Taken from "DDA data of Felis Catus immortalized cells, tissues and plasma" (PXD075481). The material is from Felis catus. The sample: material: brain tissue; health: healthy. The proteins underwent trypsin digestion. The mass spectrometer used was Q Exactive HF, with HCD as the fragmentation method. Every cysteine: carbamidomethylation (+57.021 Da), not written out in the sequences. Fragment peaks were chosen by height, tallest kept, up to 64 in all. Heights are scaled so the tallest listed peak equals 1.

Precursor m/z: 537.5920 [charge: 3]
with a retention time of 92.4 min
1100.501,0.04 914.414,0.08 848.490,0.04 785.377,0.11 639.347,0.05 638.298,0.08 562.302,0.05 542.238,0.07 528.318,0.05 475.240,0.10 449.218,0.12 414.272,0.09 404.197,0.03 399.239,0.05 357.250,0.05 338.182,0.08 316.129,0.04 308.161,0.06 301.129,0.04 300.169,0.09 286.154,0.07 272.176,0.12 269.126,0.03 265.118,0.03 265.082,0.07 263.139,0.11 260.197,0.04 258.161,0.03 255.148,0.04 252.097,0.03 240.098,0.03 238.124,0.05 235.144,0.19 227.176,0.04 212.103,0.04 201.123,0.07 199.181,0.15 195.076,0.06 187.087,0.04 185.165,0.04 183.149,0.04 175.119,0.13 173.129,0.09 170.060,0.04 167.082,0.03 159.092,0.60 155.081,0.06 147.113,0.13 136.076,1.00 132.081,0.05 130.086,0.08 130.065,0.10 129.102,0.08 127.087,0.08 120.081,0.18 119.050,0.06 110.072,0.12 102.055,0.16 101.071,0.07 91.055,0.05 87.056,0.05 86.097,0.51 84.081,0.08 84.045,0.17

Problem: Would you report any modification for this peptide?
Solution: Nope.

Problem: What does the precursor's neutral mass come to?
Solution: Neutral mass: 1609.754 Da; formula: (m/z − 1.00728) × 3.

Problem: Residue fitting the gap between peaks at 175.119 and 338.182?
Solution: Subtraction gives 163.063, which matches the residue mass of tyrosine (Y) (163.063).

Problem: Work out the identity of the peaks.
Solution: 175.119 (y1 +R); 338.182 (y2 +Y); 475.240 (y3 +H); 238.124 (y3++); 638.298 (y4 +Y); 785.377 (y5 +F); 914.414 (y6 +E); 1100.501 (y7 +W); 212.103 (b2 +NP); 542.238 (y7-NH3++); 195.076 (b2-NH3); 87.056 (a1); 173.129 (int(SL-CO)); 201.123 (int(SL)); 258.161 (int(VW-CO)); 286.154 (int(VW)); 301.129 (int(YH)); 316.129 (int(WE)); 399.239 (int(LVW)); 84.045 (imm E-H2O); 86.097 (imm L/I); 102.055 (imm E); 110.072 (imm H); 120.081 (imm F); 136.076 (imm Y); 159.092 (imm W)

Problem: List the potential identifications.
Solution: NPSLVWEFYHYR 0.99
Apparently also in the isolation window: YVWLVYEQNGPLK/3 at m/z 536.95, with 147.113 (y1); 260.197 (y2); 263.139 (b2); 357.250 (y3); 414.272 (y4); 449.218 (b3); 528.318 (y5); 562.302 (b4)